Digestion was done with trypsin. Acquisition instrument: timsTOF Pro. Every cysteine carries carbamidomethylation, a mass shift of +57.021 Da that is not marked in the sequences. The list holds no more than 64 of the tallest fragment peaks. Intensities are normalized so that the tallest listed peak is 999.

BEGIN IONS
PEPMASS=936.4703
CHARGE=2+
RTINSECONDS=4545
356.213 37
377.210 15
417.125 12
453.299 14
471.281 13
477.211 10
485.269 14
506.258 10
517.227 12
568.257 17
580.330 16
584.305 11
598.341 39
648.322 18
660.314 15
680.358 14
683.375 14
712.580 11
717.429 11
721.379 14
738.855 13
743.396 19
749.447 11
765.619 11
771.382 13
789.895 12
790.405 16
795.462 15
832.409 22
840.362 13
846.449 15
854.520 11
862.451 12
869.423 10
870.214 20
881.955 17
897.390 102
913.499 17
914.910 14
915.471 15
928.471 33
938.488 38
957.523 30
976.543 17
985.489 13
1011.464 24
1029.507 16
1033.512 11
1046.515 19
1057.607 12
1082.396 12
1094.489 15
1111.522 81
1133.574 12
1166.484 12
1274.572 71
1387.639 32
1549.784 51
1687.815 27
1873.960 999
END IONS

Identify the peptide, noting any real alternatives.
ELLELYTLGEGNYTEK
Probability correct: 0.99

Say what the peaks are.
m/z 377.21: y3
m/z 840.36: y7
m/z 897.39: y8
m/z 1111.52: y10
m/z 1274.57: y11
m/z 1387.64: y12
m/z 356.21: b3
m/z 485.27: b4
m/z 598.34: b5
m/z 862.45: b7
m/z 1094.49: y10-NH3
m/z 580.33: b5-H2O
m/z 743.40: b6-H2O
m/z 957.52: b8-H2O

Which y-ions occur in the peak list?
y3, y7, y8, y10, y11 and y12.

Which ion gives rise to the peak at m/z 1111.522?
m/z 1111.522 is assigned as y10, that is, the last 10 residues (TLGEGNYTEK), charge 1+.

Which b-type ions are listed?
b3, b4, b5 and b7.